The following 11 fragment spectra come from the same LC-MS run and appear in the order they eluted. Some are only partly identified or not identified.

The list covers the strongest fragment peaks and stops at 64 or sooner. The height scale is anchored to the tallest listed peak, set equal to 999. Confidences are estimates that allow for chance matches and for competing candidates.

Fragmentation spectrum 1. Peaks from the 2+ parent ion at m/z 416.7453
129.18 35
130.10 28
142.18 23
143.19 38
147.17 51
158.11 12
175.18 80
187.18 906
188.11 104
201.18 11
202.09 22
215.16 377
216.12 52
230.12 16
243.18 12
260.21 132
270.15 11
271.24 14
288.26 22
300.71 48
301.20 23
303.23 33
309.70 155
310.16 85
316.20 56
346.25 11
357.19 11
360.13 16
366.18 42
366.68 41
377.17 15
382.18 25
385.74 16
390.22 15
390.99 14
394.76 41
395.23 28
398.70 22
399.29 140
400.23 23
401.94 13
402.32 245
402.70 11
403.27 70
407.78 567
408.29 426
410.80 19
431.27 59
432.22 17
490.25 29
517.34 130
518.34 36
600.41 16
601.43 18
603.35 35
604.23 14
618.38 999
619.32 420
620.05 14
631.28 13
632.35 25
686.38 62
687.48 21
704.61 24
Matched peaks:
  147.17 y1
  303.23 y2
  402.32 y3
  517.34 y4
  618.38 y5
  309.70 y5²⁺
  215.16 b2
  316.20 b3
  431.27 b4
  686.38 b6
  129.18 y1-H2O
  187.18 a2
  288.26 a3
  407.78 parent-H2O²⁺
  432.22 b4 13C
  518.34 y4 13C
  619.32 y5 13C
  687.48 b6 13C
Proposed peptide: TLTDVRK
Chance of being right: 99%
Could also be: none
From protein: methionine adenosyltransferase (AB1Y20_005107, A0AB34J5M7)

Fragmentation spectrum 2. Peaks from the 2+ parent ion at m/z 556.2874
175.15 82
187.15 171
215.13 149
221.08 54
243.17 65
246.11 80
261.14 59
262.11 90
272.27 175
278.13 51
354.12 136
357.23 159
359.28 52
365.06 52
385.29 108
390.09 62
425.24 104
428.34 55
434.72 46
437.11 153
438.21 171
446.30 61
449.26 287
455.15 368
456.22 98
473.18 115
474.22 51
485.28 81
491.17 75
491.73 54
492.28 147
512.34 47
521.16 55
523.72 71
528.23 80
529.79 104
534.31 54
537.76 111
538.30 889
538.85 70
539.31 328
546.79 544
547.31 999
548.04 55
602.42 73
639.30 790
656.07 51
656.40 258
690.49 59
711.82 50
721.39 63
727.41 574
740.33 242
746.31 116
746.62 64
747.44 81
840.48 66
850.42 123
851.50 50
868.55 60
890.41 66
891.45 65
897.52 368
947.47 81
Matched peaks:
  656.40 y6
  727.41 y7
  840.48 y8
  897.52 y9
  449.26 y9²⁺
  215.13 b2
  272.27 b3
  385.29 b4
  639.30 y6-NH3
  947.47 b10-H2O
  187.15 a2
  357.23 a4
  428.34 a5
  547.31 parent-H2O²⁺
Proposed peptide: TLGIAGEDHAK
Chance of being right: 90%
Could also be: none
From protein: Uncharacterized protein (AB1Y20_005080, A0AB34J359)

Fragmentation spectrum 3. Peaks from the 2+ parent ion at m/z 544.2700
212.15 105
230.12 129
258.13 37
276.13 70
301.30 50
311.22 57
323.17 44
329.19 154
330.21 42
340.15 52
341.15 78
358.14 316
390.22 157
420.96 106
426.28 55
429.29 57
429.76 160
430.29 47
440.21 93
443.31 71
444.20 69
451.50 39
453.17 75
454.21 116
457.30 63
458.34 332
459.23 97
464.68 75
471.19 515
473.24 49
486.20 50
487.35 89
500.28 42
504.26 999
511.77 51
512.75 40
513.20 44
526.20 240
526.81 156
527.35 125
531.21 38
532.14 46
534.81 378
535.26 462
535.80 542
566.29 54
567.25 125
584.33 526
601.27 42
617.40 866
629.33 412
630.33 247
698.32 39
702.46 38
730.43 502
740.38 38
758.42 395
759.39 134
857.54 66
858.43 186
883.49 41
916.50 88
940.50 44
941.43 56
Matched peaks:
  276.13 y2
  390.22 y3
  504.26 y4
  617.40 y5
  730.43 y6
  858.43 y7
  429.76 y7²⁺
  230.12 b2
  358.14 b3
  471.19 b4
  584.33 b5
  698.32 b6
  941.43 b8
  258.13 y2-H2O
  486.20 y4-H2O
  420.96 y7-H2O²⁺
  212.15 b2-H2O
  340.15 b3-H2O
  341.15 b3-NH3
  453.17 b4-H2O
  454.21 b4-NH3
  566.29 b5-H2O
  567.25 b5-NH3
  535.26 parent-H2O²⁺
Proposed peptide: DNQLINNEK
Chance of being right: 99%
Could also be: none
From protein: N-acylglucosamine 2-epimerase (AB1Y20_012223, A0AB34IQM0)

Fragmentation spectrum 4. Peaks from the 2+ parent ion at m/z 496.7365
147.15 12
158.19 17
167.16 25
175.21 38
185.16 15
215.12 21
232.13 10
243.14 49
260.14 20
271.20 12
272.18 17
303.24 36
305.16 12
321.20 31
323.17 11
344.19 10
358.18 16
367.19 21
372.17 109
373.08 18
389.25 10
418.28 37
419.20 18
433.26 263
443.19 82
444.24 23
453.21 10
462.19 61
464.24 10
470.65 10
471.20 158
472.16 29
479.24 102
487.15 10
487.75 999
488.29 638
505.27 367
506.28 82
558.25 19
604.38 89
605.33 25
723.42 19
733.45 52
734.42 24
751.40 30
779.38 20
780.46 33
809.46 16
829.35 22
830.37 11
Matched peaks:
  303.24 y3
  418.28 y4
  505.27 y5
  604.38 y6
  733.45 y7
  367.19 y7²⁺
  243.14 b2-NH3
  372.17 b3-NH3
  471.20 b4-NH3
  829.35 b8-NH3
  487.75 parent-H2O²⁺
  373.08 b3-NH3 13C
  472.16 b4-NH3 13C
  506.28 y5 13C
  605.33 y6 13C
  734.42 y7 13C
  830.37 b8-NH3 13C
Proposed peptide: QMEVSDGVK
Chance of being right: 99%
Could also be: none
From protein: Glutathione-disulfide reductase (AB1Y20_006592, A0AB34J089)

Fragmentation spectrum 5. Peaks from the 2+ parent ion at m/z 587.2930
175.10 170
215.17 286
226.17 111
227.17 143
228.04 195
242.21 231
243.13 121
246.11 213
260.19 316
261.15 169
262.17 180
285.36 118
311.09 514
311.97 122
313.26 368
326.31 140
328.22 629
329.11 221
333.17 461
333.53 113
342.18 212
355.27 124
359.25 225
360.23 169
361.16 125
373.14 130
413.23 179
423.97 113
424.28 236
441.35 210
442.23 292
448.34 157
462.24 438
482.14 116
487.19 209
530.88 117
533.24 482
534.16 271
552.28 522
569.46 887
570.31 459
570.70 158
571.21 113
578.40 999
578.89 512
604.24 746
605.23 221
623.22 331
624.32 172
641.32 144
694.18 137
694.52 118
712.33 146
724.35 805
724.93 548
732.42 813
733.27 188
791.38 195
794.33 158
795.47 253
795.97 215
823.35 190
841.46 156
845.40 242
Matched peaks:
  175.10 y1
  246.11 y2
  333.17 y3
  462.24 y4
  533.24 y5
  604.24 y6
  732.42 y7
  845.40 y8
  329.11 b3
  442.23 b4
  641.32 b6
  712.33 b7
  841.46 b8
  311.09 b3-H2O
  424.28 b4-H2O
  552.28 b5-H2O
  823.35 b8-H2O
  578.40 parent-H2O²⁺
  605.23 y6 13C
  733.27 y7 13C
Proposed peptide: EAQLQAAESAR
Chance of being right: 99%
Could also be: none
From protein: Bicarbonate transporter-like transmembrane domain-containing protein (AB1Y20_014440, A0AB34IDP2)

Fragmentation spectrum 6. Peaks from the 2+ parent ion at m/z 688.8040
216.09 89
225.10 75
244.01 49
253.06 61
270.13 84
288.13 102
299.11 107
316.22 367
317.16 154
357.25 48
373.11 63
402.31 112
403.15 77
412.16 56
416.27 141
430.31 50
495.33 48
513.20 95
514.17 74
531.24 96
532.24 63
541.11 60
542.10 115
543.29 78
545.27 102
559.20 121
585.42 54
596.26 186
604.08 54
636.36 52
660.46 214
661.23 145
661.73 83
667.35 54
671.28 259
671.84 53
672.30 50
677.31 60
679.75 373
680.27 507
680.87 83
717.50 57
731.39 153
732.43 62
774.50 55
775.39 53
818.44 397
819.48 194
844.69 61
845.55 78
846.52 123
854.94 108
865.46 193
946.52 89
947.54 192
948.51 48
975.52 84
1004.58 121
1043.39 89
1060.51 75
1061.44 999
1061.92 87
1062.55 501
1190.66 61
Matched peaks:
  416.27 y4
  545.27 y5
  660.46 y6
  731.39 y7
  818.44 y8
  947.54 y9
  1004.58 y10
  1061.44 y11
  1190.66 y12
  316.22 b2
  373.11 b3
  430.31 b4
  559.20 b5
  717.50 b7
  1060.51 b10
  412.16 b4-H2O
  541.11 b5-H2O
  288.13 a2
  402.31 a4
  299.11 y3-H2O or b2-NH3
  531.24 a5 or y11²⁺
  679.75 parent-H2O²⁺
  732.43 y7 13C
  819.48 y8 13C
  948.51 y9 13C
Proposed peptide: WEGGESADEVAAR
Chance of being right: 99%
Could also be: none
From protein: Phosphoglycerate mutase (2,3-diphosphoglycerate-dependent) (AB1Y20_008215, A0AB34IVY1)

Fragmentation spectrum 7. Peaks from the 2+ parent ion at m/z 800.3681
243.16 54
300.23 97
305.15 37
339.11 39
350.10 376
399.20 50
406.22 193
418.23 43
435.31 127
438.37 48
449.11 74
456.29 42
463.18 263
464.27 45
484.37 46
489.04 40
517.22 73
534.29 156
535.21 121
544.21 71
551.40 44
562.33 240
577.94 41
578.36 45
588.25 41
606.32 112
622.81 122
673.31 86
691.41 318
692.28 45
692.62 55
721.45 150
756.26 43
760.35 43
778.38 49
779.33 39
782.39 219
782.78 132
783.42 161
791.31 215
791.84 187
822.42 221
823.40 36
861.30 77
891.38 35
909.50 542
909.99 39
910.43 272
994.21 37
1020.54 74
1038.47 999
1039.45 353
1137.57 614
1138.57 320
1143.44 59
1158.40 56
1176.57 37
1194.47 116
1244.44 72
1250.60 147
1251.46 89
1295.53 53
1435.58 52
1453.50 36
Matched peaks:
  305.15 y3
  406.22 y4
  606.32 y6
  721.45 y7
  822.42 y8
  909.50 y9
  1038.47 y10
  1137.57 y11
  1250.60 y12
  350.10 b3
  463.18 b4
  562.33 b5
  691.41 b6
  778.38 b7
  1194.47 b11
  1295.53 b12
  1453.50 b14
  517.22 y5-H2O
  588.25 y6-H2O
  891.38 y9-H2O
  1020.54 y10-H2O
  544.21 b5-H2O
  673.31 b6-H2O
  760.35 b7-H2O
  1176.57 b11-H2O
  1435.58 b14-H2O
  435.31 a4
  534.29 a5
  791.31 parent-H2O²⁺
  464.27 b4 13C
  692.28 b6 13C
  823.40 y8 13C
  1039.45 y10 13C
  1138.57 y11 13C
  1251.46 y12 13C
Proposed peptide: YGEIVESTDAETGTK
Chance of being right: 99%
Could also be: none
From protein: Uncharacterized protein (AB1Y20_006771, A0AB34J1B5)

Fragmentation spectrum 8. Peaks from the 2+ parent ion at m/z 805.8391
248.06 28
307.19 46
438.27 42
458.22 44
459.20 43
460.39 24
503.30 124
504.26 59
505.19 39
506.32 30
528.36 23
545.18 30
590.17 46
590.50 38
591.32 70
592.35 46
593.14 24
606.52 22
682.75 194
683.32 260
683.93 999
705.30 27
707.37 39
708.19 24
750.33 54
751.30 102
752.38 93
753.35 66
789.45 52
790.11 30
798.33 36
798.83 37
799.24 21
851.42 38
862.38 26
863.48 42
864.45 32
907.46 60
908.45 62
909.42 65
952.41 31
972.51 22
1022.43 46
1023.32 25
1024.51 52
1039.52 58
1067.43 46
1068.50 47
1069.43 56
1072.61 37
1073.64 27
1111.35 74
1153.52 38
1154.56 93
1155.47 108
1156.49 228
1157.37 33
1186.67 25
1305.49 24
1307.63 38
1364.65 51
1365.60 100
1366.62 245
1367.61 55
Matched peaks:
  307.19 y2
  503.30 y4
  590.17 y5
  750.33 y6
  1153.52 y10
  682.75 y12²⁺
  248.06 b2
  458.22 b4
  545.18 b5
  705.30 b6
Proposed peptide: SC[+57.0215]PISC[+57.0215]GVC[+57.0215]SPVC[+57.0215]K
Chance of being right: 90%
Could also be: none
From protein: ShKT domain-containing protein (AB1Y20_023137, A0AB34JDI6)

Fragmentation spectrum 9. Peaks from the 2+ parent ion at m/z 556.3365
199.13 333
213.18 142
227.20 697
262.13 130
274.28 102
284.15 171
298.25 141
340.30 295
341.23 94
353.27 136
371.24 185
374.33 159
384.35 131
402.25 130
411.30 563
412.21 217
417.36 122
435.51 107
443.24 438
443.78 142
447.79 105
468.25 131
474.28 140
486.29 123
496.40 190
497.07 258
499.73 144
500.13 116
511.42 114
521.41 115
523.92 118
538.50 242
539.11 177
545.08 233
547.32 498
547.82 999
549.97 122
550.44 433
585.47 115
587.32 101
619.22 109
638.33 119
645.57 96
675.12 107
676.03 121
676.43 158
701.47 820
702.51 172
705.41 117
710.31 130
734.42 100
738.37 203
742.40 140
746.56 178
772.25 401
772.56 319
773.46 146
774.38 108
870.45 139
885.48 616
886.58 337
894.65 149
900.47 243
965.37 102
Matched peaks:
  486.29 y4
  587.32 y5
  701.47 y7
  772.25 y8
  885.48 y9
  443.24 y9²⁺
  227.20 b2
  340.30 b3
  411.30 b4
  371.24 y3-H2O
  705.41 b8-H2O
  199.13 a2
  547.82 parent-H2O²⁺
  412.21 b4 13C
  702.51 y7 13C
  886.58 y9 13C
Proposed peptide: ILIAGGTPIEK
Chance of being right: 99%
Could also be: none
From protein: CNNM transmembrane domain-containing protein (AB1Y20_002068, A0AB34J830)

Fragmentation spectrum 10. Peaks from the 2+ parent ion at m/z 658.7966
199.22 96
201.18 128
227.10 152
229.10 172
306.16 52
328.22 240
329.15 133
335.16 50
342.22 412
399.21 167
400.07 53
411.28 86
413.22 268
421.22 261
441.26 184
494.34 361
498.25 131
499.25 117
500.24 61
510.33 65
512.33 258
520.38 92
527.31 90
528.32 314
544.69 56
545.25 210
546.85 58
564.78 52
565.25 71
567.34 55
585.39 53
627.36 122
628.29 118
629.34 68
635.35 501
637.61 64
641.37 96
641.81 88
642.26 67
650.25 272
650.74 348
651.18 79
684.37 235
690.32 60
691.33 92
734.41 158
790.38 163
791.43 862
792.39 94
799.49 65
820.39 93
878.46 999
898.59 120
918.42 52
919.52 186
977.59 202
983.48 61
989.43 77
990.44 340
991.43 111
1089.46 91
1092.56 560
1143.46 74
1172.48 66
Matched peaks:
  335.16 y2
  498.25 y3
  627.36 y4
  790.38 y5
  918.42 y6
  989.43 y7
  544.69 y8²⁺
  229.10 b2
  328.22 b3
  399.21 b4
  527.31 b5
  690.32 b6
  510.33 b5-NH3
  201.18 a2
  650.74 parent-NH3²⁺
  400.07 b4 13C
Proposed peptide: DIVAQYEYC[+57.0215]R
Chance of being right: 90%
Could also be: none
From protein: J domain-containing protein (AB1Y20_016849, A0AB34IDJ8)

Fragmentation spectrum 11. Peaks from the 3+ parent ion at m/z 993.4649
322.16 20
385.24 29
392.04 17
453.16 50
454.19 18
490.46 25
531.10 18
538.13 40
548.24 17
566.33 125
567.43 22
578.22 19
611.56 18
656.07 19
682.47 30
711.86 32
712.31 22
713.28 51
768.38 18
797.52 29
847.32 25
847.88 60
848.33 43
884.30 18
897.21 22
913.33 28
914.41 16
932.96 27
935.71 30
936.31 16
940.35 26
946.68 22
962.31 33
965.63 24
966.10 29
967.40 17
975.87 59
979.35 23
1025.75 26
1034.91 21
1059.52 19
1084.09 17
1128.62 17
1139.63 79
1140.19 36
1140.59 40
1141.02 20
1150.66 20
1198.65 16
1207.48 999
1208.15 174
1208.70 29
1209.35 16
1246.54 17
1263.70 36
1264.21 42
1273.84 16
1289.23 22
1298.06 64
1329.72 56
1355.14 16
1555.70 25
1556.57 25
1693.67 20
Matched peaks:
  385.24 y3
  682.47 y6
  797.52 y7
  1025.75 y9
  965.63 y18²⁺
  1207.48 y23²⁺
  1263.70 y24²⁺
  322.16 b3
  453.16 b4
  566.33 b5
  1034.91 b20²⁺
  1298.06 b25²⁺
  847.32 b8-H2O
  454.19 b4 13C
  567.43 b5 13C
Proposed peptide: SSM[+15.9949]MIPSDALGDTKGNGC[+57.0215]DDIDALILPR
Chance of being right: 70%
Could also be: SSMM[+15.9949]IPSDALGDTKGNGC[+57.0215]DDIDALILPR, probability 20%
From protein: Glutathione peroxidase (AB1Y20_021876, A0AB34JJK8)

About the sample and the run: Organism(s): Prymnesium parvum. Digestion: trypsin. Run on Orbitrap Fusion, fragmented with CID. Fragment m/z values are accurate only to about 0.5.